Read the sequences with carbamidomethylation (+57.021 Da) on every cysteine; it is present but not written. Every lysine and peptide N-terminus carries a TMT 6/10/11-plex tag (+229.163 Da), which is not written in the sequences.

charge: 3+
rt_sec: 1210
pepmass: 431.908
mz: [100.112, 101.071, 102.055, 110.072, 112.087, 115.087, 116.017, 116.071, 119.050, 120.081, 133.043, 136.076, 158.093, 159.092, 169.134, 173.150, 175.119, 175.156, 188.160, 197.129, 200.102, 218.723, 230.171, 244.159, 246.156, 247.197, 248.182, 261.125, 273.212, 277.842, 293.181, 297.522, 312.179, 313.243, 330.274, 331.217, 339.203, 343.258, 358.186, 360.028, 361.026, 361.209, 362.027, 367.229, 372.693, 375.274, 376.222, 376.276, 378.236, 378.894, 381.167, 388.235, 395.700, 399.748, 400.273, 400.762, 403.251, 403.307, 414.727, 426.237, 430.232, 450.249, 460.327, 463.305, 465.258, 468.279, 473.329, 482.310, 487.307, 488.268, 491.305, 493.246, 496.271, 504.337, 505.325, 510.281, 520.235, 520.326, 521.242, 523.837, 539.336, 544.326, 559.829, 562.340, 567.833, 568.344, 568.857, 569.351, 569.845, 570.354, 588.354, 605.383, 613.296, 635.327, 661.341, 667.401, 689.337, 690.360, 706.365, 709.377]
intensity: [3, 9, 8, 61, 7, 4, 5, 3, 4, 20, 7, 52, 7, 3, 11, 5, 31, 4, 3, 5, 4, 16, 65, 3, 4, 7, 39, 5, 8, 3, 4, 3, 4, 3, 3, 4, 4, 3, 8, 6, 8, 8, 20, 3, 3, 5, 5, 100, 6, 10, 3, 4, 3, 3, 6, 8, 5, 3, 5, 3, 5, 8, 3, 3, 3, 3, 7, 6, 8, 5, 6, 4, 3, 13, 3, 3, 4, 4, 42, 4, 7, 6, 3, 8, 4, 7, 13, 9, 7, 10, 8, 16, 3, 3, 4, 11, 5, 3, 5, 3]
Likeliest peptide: MCPATQK (95%)
Modifications: only the fixed ones
Formula: C49[13C]8H98N12[15N]2O15S2
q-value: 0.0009
From protein: Pinin (Pnn, D3ZAY8)
Measured neutral mass: 1292.702 Da
Matched peaks: 376.276 is y1, 230.171 is whole tag, 521.242 is b2, 605.383 is y3, 504.337 is y2, 101.071 is Imm-Q, 361.209 is b1, 487.307 is y2-17, 588.354 is y3-17, 133.043 is Imm-C(cam), 378.236 is y5-18^2+, 689.337 is b4, 493.246 is a2, 661.341 is a4, 426.237 is precursor-17^3+, 244.159 is y2-17^2+

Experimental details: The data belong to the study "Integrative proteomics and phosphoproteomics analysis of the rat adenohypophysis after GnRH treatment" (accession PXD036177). Taxonomy: Rattus norvegicus. Experimental condition: material: adenohypophysis; multiplexed conditions: negative control and GnRH (gonadorelin) treated. Proteolysis was carried out with trypsin. Acquisition: HCD on Q Exactive HF.